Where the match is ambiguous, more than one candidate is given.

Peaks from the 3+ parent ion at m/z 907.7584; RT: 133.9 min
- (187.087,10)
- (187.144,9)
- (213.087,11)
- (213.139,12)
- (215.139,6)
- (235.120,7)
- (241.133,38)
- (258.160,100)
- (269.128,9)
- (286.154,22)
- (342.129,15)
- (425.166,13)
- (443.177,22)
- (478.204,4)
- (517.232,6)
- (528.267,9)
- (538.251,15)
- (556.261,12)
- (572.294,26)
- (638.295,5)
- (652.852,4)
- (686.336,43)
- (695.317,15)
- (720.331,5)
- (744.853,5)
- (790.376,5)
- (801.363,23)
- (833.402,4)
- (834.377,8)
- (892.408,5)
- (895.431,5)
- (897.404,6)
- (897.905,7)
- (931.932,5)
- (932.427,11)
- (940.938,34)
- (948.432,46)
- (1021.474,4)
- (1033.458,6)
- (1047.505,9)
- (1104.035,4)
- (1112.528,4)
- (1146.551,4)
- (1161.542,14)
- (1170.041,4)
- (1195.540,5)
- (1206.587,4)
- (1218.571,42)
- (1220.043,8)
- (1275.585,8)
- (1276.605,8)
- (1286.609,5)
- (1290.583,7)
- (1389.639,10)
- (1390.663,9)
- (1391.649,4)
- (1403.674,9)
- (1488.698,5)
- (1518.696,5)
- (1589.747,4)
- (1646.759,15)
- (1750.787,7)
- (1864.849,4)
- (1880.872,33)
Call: WVPDETIPHGADLENVFDNPWNR [high]
Molecular formula: C123H173N33O38; Precursor mass error: -3.1 ppm; Backbone bonds with an ion: 16 of 22; Observed mass: 2720.253 Da; Stretches of unproven order: W1-V2, E5-I7, P20-R23
Annotation: 572.29 is y4, 686.34 is y5, 801.36 is y6, 948.43 is y7, 1047.51 is y8, 1161.54 is y9, 1290.58 is y10, 1403.67 is y11, 1518.70 is y12, 1589.75 is y13, 1646.76 is y14, 892.41 is y15^2+, 1880.87 is y16, 940.94 is y16^2+, 1112.53 is y19^2+, 1170.04 is y20^2+, 1218.57 is y21^2+, 286.15 is b2, 931.93 is y16-18^2+, 932.43 is y16-17^2+, 258.16 is a2, 187.14 is internal-TI-28, 213.09 is internal-PD, 215.14 is internal-TI, 235.12 is internal-PH, 342.13 is internal-PDE, 443.18 is internal-PDET, 478.20 is internal-PHGAD, 556.26 is internal-PDETI

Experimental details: Species sampled: Arabidopsis thaliana. Sample details: material: seedlings; time: 8 days growth, 6 h biotin labelling; medium: liquid medium; extract: streptavidin-purified biotinylated proteins, on-bead trypsin digest. The digest was prepared with trypsin. The instrument used was Q Exactive Plus.